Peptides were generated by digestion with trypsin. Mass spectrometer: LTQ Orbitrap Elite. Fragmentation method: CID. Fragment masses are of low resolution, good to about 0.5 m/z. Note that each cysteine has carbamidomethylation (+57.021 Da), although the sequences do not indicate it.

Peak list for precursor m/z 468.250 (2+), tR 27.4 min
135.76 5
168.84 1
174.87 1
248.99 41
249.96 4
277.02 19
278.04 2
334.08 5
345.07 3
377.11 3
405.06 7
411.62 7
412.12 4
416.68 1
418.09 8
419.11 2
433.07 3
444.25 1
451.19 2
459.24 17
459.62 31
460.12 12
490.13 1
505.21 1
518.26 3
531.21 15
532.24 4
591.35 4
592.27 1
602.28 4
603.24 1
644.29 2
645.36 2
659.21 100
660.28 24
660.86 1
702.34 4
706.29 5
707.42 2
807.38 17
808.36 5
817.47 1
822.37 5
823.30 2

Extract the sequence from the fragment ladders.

Precursor at m/z 468.250 and 2+, hence neutral mass 934.485 Da.

Beginning at water plus a proton (19.018), read the y ions from the C-terminus:
y(n) 418.09: +399.07 = residues not identified by this step
y(n) 531.21: +113.12 = L/I
y(n) 602.28: +71.07 = A
y(n) 659.21: +56.93 = G
y(n) 822.37: +163.16 = Y
Subtract the last y ion from the whole peptide (MH+): 113.12 = L/I

The b-ion series, read from the N-terminus, with a start of 1.007 (one proton):
b2 277.02: +276.01 = maybe E + F, or E + M(+15.99), or L/I + Y; order not shown
b3 334.08: +57.06 = G
b4 405.06: +70.98 = A
b5 518.26: +113.20 = L/I
Subtracting water and the last b ion from MH+: 399.22 = residues not identified by this step

What the steps support is LYGAL{399.07}; they leave the rest open. Leu and Ile weigh the same, so both are written L.

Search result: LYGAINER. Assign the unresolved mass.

NER weighs 399.187, for the gap of 399.07.
Whole peptide: calculated 934.487 Da, measured 934.485.

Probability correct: 0.99
Annotation:
248.99	a2
277.02	b2
334.08	b3
377.11	a4
405.06	b4
411.62	y7++
418.09	y3
419.11	y3 13C
459.62	p-H2O++
518.26	b5
531.21	y4
532.24	y4 13C
602.28	y5
603.24	y5 13C
659.21	y6
660.28	y6 13C
822.37	y7
823.30	y7 13C